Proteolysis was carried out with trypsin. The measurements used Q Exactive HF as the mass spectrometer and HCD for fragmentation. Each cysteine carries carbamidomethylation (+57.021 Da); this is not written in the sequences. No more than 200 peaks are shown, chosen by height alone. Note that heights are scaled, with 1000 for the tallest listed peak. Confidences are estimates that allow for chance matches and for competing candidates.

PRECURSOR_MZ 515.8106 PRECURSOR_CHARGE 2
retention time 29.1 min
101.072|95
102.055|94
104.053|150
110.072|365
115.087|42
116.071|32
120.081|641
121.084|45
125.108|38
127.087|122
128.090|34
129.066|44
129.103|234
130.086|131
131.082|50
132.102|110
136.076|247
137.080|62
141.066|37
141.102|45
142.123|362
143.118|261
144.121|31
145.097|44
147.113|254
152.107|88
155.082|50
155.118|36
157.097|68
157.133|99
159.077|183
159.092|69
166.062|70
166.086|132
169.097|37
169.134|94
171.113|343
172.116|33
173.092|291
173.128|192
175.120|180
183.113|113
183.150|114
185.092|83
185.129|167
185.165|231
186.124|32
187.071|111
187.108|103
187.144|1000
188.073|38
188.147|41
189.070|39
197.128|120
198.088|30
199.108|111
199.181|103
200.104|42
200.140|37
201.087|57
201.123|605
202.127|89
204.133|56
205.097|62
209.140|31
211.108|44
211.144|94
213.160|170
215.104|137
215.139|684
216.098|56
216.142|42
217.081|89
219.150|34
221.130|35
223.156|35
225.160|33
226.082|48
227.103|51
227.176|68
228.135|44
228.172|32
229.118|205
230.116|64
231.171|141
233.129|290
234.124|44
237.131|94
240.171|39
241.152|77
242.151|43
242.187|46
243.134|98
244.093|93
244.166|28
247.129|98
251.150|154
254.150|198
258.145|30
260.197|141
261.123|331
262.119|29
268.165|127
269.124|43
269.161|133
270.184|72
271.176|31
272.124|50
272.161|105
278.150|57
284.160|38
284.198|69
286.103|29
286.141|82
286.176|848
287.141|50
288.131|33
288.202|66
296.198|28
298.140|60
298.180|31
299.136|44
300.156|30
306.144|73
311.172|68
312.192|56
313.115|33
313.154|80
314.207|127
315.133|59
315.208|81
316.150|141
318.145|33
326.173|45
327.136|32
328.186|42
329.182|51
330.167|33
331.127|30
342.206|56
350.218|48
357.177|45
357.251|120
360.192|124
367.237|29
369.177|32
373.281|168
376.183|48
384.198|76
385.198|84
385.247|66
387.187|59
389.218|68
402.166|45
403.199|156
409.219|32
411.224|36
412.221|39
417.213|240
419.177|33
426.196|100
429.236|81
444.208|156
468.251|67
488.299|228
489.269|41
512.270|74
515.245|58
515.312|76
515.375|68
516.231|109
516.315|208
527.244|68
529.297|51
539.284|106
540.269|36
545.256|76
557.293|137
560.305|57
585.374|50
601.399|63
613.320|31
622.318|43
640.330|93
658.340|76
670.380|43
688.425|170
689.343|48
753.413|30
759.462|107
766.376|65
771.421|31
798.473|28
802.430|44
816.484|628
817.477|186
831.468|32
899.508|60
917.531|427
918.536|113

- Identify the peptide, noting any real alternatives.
  ITGASLDLIK (confidence 0.99)

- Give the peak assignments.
  147.113 y1, 260.197 y2, 373.281 y3, 688.425 y6, 759.462 y7, 816.484 y8, 917.531 y9, 215.139 b2, 272.161 b3, 658.340 b7, 771.421 b8, 129.103 y1-H2O, 130.086 y1-NH3, 242.187 y2-H2O, 798.473 y8-H2O, 197.128 b2-H2O, 254.150 b3-H2O, 412.221 b5-H2O, 640.330 b7-H2O, 753.413 b8-H2O, 187.144 a2, 244.166 a3, 198.088 int(GAS-H2O), 216.098 int(GAS), 230.116 int(TGA), 298.140 int(SLD-H2O), 316.150 int(SLD), 329.182 int(GASL), 342.206 int(LDL), 387.187 int(ASLD), 429.236 int(SLDL), 188.147 a2 13C, 216.142 b2 13C, 918.536 y9 13C

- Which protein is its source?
  Large ribosomal subunit protein eL24A (RPL24A, P04449), residues 82 to 91 (not unique: other genes encoding it, 1).

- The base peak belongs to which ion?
  It is a2 at m/z 187.144: the first 2 residues (IT), charge 1+, minus CO.

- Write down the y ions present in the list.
  y1, y2, y3, y6, y7, y8 and y9.